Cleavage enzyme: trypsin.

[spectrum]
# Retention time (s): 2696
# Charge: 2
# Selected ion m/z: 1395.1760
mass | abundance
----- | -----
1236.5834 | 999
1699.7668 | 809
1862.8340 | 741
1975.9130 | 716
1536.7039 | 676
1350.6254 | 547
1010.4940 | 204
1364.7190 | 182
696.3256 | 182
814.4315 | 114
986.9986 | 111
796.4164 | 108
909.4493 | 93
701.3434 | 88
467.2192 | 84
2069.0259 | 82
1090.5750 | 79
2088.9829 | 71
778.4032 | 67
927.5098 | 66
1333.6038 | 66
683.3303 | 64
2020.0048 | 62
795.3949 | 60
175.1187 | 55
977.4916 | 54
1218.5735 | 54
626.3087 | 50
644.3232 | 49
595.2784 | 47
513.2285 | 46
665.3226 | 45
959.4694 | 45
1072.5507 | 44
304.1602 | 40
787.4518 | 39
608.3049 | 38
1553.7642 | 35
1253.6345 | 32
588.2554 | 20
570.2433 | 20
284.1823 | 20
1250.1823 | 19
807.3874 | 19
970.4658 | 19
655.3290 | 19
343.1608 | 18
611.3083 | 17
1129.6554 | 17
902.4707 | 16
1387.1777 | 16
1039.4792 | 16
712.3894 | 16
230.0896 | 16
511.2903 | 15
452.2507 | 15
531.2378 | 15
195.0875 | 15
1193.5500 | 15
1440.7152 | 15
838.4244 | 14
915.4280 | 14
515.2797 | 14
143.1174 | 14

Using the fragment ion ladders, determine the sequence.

Converting the precursor at m/z 1395.1760 (2+) to neutral mass gives 2788.337 Da.

We read the y series from the C-terminus, starting from water plus a proton (19.018):
y1 175.1187: +156.1009 = R
y2 304.1602: +129.0415 = E
y3 467.2192: +163.0590 = Y
y4 595.2784: +128.0592 = Q
y5 696.3256: +101.0472 = T
y6 795.3949: +99.0693 = V
y7 909.4493: +114.0544 = N
y8 1010.4940: +101.0447 = T
y10 1236.5834: +226.0894 = possibly E + P
y11 1350.6254: +114.0420 = N
y12 1536.7039: +186.0785 = W
y13 1699.7668: +163.0629 = Y
y14 1862.8340: +163.0672 = Y
y15 1975.9130: +113.0790 = L/I
y16 2088.9829: +113.0699 = L/I
Beyond the last y ion, up to the whole peptide (MH+): 700.36 = a stretch that the mass alone does not identify

With a proton (1.007) as the starting point, the b ladder from the N-terminus reads:
b ion 644.3232: +643.3159 = a stretch that the mass alone does not identify
b ion 701.3434: +57.0202 = G
b ion 814.4315: +113.0881 = L/I
b ion 927.5098: +113.0783 = L/I
b ion 1090.5750: +163.0652 = Y
b ion 1253.6345: +163.0595 = Y
b ion 1553.7642: +300.1297 = possibly H + Y, or N + W

Sequence with mass gaps: [643.3159]GLLYYWN[226.0894]TNVTQYER. Each L may be isoleucine.

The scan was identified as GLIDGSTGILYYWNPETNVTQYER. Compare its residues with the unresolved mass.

643.3159: GLIDGST, 643.318 by calculation
226.0894: PE, 226.095 by calculation
Whole peptide: calculated 2788.334 Da, measured 2788.337.

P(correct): 99%
Annotated peaks:
mz,ion
143.1174,a2
175.1187,y1
304.1602,y2
467.2192,y3
595.2784,y4
626.3087,b7-18
644.3232,b7
683.3303,b8-18
696.3256,y5
701.3434,b8
795.3949,y6
796.4164,b9-18
814.4315,b9
909.4493,y7
927.5098,b10
1010.4940,y8
1072.5507,b11-18
1090.5750,b11
1218.5735,y10-18
1236.5834,y10
1253.6345,b12
1333.6038,y11-17
1350.6254,y11
1536.7039,y12
1553.7642,b14
1699.7668,y13
1862.8340,y14
1975.9130,y15
2088.9829,y16